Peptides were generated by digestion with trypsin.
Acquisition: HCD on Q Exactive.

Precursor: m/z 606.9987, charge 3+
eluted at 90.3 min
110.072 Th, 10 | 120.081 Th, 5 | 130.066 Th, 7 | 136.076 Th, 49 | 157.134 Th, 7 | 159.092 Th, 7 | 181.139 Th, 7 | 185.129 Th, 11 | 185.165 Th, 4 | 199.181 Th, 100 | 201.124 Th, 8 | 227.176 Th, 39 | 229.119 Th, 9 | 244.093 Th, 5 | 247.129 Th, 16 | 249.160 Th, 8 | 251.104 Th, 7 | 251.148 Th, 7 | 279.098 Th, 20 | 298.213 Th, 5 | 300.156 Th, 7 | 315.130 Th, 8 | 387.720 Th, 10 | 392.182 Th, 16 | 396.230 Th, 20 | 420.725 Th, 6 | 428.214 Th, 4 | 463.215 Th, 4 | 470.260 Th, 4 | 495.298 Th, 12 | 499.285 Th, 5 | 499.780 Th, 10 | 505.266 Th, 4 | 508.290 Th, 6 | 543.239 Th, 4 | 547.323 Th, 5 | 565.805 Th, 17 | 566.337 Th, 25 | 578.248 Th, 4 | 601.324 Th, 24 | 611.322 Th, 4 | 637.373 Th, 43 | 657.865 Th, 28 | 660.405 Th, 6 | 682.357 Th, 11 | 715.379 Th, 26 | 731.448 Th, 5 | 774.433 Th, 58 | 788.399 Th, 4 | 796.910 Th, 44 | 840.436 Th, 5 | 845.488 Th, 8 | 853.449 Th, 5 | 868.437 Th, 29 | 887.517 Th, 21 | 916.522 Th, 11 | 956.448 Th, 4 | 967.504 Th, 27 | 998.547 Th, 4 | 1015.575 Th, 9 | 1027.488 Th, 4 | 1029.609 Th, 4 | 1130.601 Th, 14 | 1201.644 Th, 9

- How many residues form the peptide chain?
  17 residues long.

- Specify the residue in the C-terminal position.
  Arginine, i.e. R.

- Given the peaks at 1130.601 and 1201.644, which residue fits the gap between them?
  The match is alanine (A): gap 71.043, residue mass 71.037.

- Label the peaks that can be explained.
  - 181.139: y1 +R(+6.02)
- 396.230: y4 +GAS
- 495.298: y5 +V
- 566.337: y6 +A
- 637.373: y7 +A
- 774.433: y8 +H
- 387.720: y8 2+
- 887.517: y9 +L
- 1015.575: y10 +Q
- 508.290: y10 2+
- 1130.601: y11 +D
- 565.805: y11 2+
- 1201.644: y12 +A
- 601.324: y12 2+
- 657.865: y13 2+ +L
- 715.379: y14 2+ +D
- 796.910: y15 2+ +Y
- 853.449: y16 2+ +L
- 227.176: b2 +LL
- 505.266: b4 +YD
- 998.547: y10-NH3
- 499.285: y10-H2O 2+
- 499.780: y10-NH3 2+
- 788.399: y15-NH3 2+
- 199.181: a2
- 157.134: int. LA-CO
- 185.129: int. LA
- 201.124: int. DL-CO
- 229.119: int. DL
- 244.093: int. DQ
- 251.104: int. YD-CO
- 251.148: int. LH
- 279.098: int. YD
- 300.156: int. DLA
- 315.130: int. ADQ
- 392.182: int. LYD
- 428.214: int. LADQ
- 463.215: int. YDLA
- 110.072: imm H
- 136.076: imm Y

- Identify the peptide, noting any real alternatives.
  {"LLYDLADQLHAAVGASR(+6.02)": 0.99}